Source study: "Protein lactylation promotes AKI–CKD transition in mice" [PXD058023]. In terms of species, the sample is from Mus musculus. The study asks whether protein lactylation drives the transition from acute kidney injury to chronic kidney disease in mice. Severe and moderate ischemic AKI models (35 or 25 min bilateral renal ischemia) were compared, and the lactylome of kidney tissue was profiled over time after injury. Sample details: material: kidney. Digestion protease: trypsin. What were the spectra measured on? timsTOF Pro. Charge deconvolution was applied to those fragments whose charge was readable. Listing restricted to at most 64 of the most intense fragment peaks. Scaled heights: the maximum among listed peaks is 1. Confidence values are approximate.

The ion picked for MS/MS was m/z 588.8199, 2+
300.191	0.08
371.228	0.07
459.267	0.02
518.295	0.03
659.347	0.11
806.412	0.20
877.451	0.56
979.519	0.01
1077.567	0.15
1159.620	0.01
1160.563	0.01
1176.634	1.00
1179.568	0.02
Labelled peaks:
1176.634: parent
877.451: y(8)
806.412: y(7)
1077.567: y(9)
659.347: y(6)
300.191: b(2)
371.228: b(3)
518.295: b(4)
459.267: y(4)
Peptide call: VK[Lactyl]AFAENLGR (probable, 90%)
Precursor mass error: -3.9 ppm; Explained intensity: 97%; Bond coverage: 5 of 9; Protein's organism: Mus musculus; Precursor neutral mass: 1175.625 Da; Order taken from the database: A5-E6, N7-R10